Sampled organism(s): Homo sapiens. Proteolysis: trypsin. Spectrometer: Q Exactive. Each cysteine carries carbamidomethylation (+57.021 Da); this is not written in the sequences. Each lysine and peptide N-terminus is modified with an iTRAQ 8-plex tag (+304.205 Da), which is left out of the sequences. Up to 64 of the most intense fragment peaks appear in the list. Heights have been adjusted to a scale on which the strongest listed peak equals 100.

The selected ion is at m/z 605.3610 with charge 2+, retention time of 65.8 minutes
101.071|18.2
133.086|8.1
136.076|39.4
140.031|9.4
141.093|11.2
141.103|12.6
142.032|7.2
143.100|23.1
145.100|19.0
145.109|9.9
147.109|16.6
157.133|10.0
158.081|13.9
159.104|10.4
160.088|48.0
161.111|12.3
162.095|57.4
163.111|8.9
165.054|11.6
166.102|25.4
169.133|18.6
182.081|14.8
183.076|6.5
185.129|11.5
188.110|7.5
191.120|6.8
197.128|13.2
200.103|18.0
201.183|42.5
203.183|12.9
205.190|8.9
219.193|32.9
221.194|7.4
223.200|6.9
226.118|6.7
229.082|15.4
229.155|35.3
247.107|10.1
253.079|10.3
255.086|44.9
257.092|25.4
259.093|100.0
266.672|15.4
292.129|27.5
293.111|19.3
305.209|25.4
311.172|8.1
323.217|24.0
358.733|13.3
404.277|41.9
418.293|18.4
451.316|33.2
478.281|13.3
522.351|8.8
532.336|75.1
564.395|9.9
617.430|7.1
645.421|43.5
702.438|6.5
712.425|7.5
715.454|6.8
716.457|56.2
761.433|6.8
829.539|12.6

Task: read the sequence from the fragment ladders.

The precursor has m/z 605.3610 and charge 2+, which gives a neutral mass of 1208.707 Da.

b ions read from the N-terminal end; the starting point is a proton (1.007):
b1 404.277: +403.270 = V with the terminal +304.21
b2 532.336: +128.059 = Q
b3 645.421: +113.085 = L/I
b4 716.457: +71.036 = A
b5 829.539: +113.082 = L/I
Step from the final b ion to the whole peptide (MH+ - H2O): 362.17 = a stretch of undetermined residues

Together the steps give VQLAL(362.17 Da), with each open stretch written as its mass. Mass does not tell L from I, so L stands for either.

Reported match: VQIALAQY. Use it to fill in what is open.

AQY weighs 362.159, for the gap of 362.17.
Peptide mass: 1208.707 Da (calculated).

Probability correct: 0.99
Explained peaks: 532.336 (b2) | 716.457 (b4) | 645.421 (b3) | 404.277 (b1) | 136.076 (imm. Y) | 292.129 (y2-H2O) | 305.209 (whole tag) | 293.111 (y2-NH3) | 101.071 (imm. Q) | 182.081 (y1) | 829.539 (b5) | 617.430 (a3)